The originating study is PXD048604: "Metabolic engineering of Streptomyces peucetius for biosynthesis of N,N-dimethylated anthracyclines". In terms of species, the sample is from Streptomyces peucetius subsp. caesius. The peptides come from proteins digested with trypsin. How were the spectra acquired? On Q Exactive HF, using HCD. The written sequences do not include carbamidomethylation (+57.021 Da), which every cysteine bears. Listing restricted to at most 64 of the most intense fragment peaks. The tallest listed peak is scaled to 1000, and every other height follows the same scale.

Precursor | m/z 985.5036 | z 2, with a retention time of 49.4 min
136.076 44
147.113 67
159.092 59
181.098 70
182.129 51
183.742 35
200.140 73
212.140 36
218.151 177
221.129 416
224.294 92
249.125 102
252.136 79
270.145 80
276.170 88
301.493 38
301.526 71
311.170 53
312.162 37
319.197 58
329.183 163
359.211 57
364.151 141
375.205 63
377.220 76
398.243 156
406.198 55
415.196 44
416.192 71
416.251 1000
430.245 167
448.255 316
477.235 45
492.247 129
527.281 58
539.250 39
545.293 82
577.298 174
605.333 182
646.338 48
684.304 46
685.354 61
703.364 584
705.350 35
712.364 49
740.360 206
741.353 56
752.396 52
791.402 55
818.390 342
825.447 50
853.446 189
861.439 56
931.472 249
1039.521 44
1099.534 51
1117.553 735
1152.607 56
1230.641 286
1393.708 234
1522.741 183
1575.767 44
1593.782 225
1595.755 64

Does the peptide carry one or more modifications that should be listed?
Negative.

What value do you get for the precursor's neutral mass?
The calculation (m/z − 1.00728) × 2 returns 1968.993 Da.

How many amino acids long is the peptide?
Peptide length = 17 residues.

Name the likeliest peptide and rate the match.
TFKAEYIWIDGTEPTAK, 99%

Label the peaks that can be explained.
136.076 = imm. Y; 147.113 = y1; 159.092 = imm. W; 200.140 = y2-H2O; 218.151 = y2; 221.129 = a2; 249.125 = b2; 252.136 = internal PTA-H2O; 270.145 = internal PTA; 276.170 = internal FK; 311.170 = internal KAE-H2O; 319.197 = y3; 329.183 = internal KAE; 359.211 = b3-H2O; 364.151 = internal AEY; 377.220 = b3; 398.243 = y4-H2O; 406.198 = internal EYI; 415.196 = internal WID; 416.251 = y4; 430.245 = b4-H2O; 448.255 = b4; 477.235 = internal AEYI; 492.247 = internal KAEY; 527.281 = y5-H2O; 545.293 = y5; 577.298 = b5; 646.338 = y6; 685.354 = y7-H2O; 703.364 = y7; 712.364 = a6; 740.360 = b6; 818.390 = y8; 825.447 = a7; 853.446 = b7; 861.439 = y15^2+; 931.472 = y9; 1039.521 = b8; 1099.534 = y10-H2O; 1117.553 = y10; 1152.607 = b9; 1230.641 = y11; 1393.708 = y12; 1522.741 = y13; 1575.767 = y14-H2O; 1593.782 = y14

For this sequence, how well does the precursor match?
Error +4.7 ppm vs. calculated m/z 985.4989.

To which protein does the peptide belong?
Glutamine synthetase (OGH68_09730, A0ABY6I683), residues 2 to 18.

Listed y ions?
y1, y2, y3, y4, y5, y6, y7, y8, y9, y10, y11, y12, y13, y14 and y15.

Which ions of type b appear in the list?
b2, b3, b4, b5, b6, b7, b8 and b9.